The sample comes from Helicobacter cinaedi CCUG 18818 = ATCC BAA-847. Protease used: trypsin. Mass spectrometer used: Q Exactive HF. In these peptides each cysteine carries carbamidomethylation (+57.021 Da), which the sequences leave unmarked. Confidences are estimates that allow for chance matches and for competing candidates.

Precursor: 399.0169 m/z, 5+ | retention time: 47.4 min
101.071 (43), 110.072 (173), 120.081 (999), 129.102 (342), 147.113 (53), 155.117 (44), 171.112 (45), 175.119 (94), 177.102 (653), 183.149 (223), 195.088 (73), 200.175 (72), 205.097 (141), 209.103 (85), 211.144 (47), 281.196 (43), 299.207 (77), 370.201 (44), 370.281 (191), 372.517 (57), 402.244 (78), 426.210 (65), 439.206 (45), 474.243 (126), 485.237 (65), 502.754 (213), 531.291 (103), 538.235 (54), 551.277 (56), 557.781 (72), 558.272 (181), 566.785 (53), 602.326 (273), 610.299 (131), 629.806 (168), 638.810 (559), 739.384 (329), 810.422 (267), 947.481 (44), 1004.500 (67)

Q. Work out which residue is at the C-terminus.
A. Arginine, R.

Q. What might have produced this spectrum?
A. KVAVIGFGSQGHAHAENLR (confidence 99%)

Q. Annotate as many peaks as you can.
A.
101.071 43 Imm-Q
110.072 173 Imm-H
120.081 999 Imm-F
129.102 342 none
147.113 53 none
155.117 44 none
171.112 45 int. VA
175.119 94 y1
177.102 653 int. GF-CO
183.149 223 none
195.088 73 int. GH
200.175 72 a2
205.097 141 int. GF
209.103 85 int. HA
211.144 47 b2-NH3
281.196 43 b3-H2O
299.207 77 b3
370.201 44 none
370.281 191 none
372.517 57 none
402.244 78 y3
426.210 65 y12^3
439.206 45 none
474.243 126 y8^2
485.237 65 none
502.754 213 y9^2
531.291 103 y4
538.235 54 none
551.277 56 none
557.781 72 y10-H2O^2
558.272 181 y10-NH3^2
566.785 53 y10^2
602.326 273 y5
610.299 131 y11^2
629.806 168 y12-H2O^2
638.810 559 y12^2
739.384 329 y6
810.422 267 y7
947.481 44 y8
1004.500 67 y9

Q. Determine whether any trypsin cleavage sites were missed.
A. Missed sites: 1, after K1.

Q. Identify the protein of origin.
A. Ketol-acid reductoisomerase (NADP(+)) (ilvC, A0AAI8MPY0), residues 20 to 38.

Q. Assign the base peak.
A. The ion Imm-F accounts for m/z 120.081: the immonium ion of phenylalanine.

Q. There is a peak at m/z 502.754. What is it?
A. The peak at m/z 502.754 comes from y9^2, that is, the last 9 residues (GHAHAENLR), charge 2+.